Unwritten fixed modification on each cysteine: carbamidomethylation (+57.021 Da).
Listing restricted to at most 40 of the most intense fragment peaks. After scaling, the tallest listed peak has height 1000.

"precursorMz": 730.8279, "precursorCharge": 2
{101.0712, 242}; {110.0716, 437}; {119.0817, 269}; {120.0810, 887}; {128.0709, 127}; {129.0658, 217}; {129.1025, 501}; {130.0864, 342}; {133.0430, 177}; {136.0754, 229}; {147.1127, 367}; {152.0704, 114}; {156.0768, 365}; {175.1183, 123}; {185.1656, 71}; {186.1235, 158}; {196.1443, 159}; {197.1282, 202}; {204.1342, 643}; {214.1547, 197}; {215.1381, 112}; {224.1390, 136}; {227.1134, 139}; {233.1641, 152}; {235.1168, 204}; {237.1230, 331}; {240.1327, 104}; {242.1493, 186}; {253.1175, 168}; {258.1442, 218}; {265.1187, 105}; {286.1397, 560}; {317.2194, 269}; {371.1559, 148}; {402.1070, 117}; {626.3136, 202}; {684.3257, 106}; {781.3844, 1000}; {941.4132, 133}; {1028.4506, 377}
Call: GDLFSCPGTDALAH (confidence 0.99)
Modifications: only the fixed ones; Molecular formula: C62H93N17O22S; Calculated monoisotopic mass: 1459.6402 Da; Precursor error: +0.7 ppm; From protein: ADP-ribose glycohydrolase OARD1 (OARD1, H0YUB7); Location: 52-65; Taxon: Taeniopygia guttata; Observed mass: 1459.641 Da
Peak labels:
781.3844 y8
120.0810 immonium F
286.1397 b3
110.0716 immonium H
1028.4506 y10
156.0768 y1
258.1442 a3
133.0430 immonium C(cam)
371.1559 internal-PGTD
227.1134 y2
941.4132 y9
684.3257 y7

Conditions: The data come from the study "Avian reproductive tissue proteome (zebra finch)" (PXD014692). The analysed material came from Taeniopygia guttata. Gonads dounced in RIPA buffer, 150 µg protein run on NuPAGE gel, 4 molecular-weight fractions per sample, in-gel trypsin digestion, StageTip desalting; EASY-nLC 1200 C18 215-min gradient, Q Exactive HF Top20 DDA, MaxQuant LFQ. Conditions of this sample: run type: fraction series; extract: RIPA buffer protein extract, SDS-PAGE in-gel tryptic digest. Digestion enzyme: trypsin. The fragments were produced by HCD.